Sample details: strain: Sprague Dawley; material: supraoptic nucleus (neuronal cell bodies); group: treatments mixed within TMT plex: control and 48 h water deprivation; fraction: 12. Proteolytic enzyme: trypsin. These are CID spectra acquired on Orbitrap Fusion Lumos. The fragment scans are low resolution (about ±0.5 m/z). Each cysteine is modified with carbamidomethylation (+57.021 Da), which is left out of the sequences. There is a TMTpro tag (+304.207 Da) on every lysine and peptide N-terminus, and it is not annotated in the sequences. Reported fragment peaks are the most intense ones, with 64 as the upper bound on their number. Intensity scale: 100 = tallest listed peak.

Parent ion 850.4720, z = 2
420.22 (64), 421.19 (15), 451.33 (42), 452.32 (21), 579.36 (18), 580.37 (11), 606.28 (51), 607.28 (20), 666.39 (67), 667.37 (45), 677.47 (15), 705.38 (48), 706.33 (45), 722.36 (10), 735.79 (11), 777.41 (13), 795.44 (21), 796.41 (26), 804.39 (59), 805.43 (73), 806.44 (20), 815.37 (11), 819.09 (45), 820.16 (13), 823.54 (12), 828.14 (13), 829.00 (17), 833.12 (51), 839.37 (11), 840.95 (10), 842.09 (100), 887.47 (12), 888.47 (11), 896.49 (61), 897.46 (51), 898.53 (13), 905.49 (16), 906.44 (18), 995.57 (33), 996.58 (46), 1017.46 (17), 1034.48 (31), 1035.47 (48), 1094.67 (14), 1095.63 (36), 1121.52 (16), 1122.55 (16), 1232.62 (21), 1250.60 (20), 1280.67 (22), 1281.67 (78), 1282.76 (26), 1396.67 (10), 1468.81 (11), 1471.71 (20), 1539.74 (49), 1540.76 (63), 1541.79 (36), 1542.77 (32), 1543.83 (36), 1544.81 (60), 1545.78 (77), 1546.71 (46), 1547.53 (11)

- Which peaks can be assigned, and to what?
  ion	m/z
y1	451.33
y2	579.36
y3	666.39
y4	795.44
y5	896.49
y6	995.57
y7	1094.67
y9	1280.67
b1	420.22
b3	606.28
b4	705.38
b5	804.39
b6	905.49
b7	1034.48
b8	1121.52
y4-H2O	777.41
b6-H2O	887.47
b9-NH3	1232.62
b1 M+1	421.19
b3 M+1	607.28

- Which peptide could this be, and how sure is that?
  DGEVVTESQK
Confidence: firm

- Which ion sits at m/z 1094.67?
  m/z 1094.67: y7, the last 7 residues (VVTESQK), charge 1+.

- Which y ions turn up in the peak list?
  y1, y2, y3, y4, y5, y6, y7 and y9.